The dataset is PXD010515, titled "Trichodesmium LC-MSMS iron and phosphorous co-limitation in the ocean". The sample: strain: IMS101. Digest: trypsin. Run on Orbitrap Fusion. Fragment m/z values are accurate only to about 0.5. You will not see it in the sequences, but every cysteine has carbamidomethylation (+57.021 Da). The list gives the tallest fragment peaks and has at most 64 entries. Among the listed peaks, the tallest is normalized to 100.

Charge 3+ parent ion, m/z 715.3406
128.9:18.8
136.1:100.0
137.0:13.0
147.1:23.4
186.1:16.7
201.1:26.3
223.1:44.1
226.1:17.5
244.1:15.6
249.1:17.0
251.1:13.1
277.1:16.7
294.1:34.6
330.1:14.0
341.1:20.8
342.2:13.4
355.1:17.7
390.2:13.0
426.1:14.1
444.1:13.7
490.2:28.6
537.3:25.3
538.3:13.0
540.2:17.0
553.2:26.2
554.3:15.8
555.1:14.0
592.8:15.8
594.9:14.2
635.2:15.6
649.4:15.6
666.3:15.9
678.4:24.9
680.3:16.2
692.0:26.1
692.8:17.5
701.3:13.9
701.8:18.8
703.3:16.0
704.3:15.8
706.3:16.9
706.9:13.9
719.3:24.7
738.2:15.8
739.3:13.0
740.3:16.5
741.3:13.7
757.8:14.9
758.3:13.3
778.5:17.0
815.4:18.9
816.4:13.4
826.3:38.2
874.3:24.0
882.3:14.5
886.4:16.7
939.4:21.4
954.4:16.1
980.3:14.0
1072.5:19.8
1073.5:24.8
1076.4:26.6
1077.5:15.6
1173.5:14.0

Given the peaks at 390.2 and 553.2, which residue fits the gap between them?
Subtraction gives 163.0, which matches the residue mass of tyrosine (Y) (163.1).

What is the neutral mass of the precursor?
Using (m/z − 1.00728) × 3, the mass is 2143.000 Da.

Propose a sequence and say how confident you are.
  APQDQAEISQHICIYNEK (prob. 0.99)

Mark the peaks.
imm. Y (136.1) | y1 (147.1) | y4^2 (277.1) | y3 (390.2) | b5 (540.2) | y4 (553.2) | y5 (666.3) | b7 (740.3) | y6 (826.3) | y7 (939.4) | y8 (1076.4) | y8 13C (1077.5)

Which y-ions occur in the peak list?
y1, y3, y4, y5, y6, y7 and y8.